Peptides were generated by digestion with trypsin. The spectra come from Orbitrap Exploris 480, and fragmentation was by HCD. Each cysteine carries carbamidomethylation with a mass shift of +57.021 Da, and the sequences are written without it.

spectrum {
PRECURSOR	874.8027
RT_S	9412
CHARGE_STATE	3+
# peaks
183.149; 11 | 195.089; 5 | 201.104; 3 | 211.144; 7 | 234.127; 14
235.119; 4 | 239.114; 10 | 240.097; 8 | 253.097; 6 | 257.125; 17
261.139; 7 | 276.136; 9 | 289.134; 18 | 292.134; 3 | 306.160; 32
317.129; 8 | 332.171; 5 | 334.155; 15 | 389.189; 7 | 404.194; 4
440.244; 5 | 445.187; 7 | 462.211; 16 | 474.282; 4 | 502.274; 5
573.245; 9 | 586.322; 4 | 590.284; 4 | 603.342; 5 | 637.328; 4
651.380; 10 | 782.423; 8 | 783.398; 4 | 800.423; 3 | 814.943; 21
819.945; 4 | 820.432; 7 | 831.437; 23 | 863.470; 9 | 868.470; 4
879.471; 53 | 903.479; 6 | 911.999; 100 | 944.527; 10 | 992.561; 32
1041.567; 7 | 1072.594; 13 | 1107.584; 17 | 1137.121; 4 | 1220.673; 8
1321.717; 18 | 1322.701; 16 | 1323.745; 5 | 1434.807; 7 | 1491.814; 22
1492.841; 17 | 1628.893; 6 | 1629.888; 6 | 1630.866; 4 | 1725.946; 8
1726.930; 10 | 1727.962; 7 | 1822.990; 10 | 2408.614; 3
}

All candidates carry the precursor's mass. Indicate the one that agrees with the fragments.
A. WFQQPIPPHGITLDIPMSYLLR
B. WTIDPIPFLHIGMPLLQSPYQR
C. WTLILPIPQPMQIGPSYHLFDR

Choose A, WFQQPIPPHGITLDIPMSYLLR.

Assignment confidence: confident
Peak identities: [(911.999, "y16++"), (879.471, "y7"), (992.561, "y8"), (306.160, "a2"), (1491.814, "y13"), (814.943, "y14++"), (1321.717, "y11"), (1107.584, "y9"), (257.125, "internal QQ"), (462.211, "b3"), (334.155, "b2"), (1072.594, "y19-NH3++"), (183.149, "internal PI-CO"), (1822.990, "y16"), (651.380, "y5"), (573.245, "b4-NH3"), (276.136, "internal FQ"), (863.470, "y15++"), (1725.946, "y15"), (782.423, "y6"), (1220.673, "y10"), (1434.807, "y12"), (211.144, "internal PI"), (445.187, "b3-NH3"), (903.479, "y16-NH3++"), (1629.888, "y14 isotope"), (1628.893, "y14"), (440.244, "y7++"), (195.089, "internal HG"), (502.274, "internal PPHGI"), (332.171, "internal PPH"), (783.398, "b6-NH3"), (1630.866, "b14"), (590.284, "b4"), (404.194, "internal FQQ"), (235.119, "internal PH"), (800.423, "b6")]